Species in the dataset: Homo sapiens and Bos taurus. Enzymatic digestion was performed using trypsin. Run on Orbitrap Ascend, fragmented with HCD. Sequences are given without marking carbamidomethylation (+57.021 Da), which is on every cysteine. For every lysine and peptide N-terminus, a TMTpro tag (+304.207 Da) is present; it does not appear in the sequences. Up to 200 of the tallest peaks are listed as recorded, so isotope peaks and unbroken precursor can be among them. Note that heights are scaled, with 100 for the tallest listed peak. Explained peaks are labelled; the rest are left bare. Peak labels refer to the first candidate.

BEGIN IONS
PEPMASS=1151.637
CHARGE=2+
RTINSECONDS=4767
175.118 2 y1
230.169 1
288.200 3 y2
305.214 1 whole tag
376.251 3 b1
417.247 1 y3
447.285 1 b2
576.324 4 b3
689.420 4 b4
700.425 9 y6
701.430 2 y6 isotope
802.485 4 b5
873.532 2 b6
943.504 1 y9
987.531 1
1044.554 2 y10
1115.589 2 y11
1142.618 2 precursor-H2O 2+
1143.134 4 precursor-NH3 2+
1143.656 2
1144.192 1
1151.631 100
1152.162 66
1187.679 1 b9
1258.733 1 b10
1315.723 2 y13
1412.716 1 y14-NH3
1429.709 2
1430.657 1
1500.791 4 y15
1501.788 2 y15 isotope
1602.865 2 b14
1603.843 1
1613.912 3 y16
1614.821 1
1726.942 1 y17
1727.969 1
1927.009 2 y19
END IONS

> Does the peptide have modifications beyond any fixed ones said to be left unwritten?
None to report.

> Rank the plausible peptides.
AAELIANSLATAGDGLIELR
Chance of being right: 99%
Could also be: -

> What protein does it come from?
Prohibitin 1 (PHB1, P35232, Homo sapiens), residues 220 to 239 (not unique: other genes encoding it, 1).